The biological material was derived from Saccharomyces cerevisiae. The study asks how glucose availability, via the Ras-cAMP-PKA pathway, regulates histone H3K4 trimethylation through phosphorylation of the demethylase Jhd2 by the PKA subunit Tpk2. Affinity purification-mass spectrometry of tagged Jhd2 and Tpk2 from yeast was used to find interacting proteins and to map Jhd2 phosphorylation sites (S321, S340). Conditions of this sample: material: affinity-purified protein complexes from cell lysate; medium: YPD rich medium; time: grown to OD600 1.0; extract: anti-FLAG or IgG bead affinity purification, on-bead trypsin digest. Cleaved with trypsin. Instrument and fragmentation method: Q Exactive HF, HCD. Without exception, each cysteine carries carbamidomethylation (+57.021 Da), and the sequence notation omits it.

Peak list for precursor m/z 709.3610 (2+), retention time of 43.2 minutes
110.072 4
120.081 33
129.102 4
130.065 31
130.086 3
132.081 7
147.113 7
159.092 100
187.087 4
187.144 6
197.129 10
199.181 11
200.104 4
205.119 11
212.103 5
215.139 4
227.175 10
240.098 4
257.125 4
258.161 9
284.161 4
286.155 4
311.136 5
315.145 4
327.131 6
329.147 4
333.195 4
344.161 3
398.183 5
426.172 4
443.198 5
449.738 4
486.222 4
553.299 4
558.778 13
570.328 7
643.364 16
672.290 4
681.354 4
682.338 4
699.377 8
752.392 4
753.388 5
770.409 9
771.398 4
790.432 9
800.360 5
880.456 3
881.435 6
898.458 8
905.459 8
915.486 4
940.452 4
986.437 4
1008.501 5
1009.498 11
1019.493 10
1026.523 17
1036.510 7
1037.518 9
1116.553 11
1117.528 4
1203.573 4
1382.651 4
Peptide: LTSPNDFPNWVK
Probability: 0.99
Chemical formula: C66H96N16O19
Calculated monoisotopic mass: 1416.7038 Da
Precursor error: +2.6 ppm
Share of listed intensity explained: 50%
Bonds covered: 7 of 11
What each peak is: 147.113 = y(1) | 643.364 = y(5) | 790.432 = y(6) | 905.459 = y(7) | 1019.493 = y(8) | 1116.553 = y(9) | 558.778 = y(9)++ | 1203.573 = y(10) | 215.139 = b(2) | 129.102 = y(1)-H2O | 130.086 = y(1)-NH3 | 197.129 = b(2)-H2O | 284.161 = b(3)-H2O | 187.144 = a(2) | 212.103 = PN internal | 258.161 = WV-CO internal | 286.155 = WV internal | 327.131 = PND internal | 398.183 = PNW internal | 120.081 = Imm-F | 159.092 = Imm-W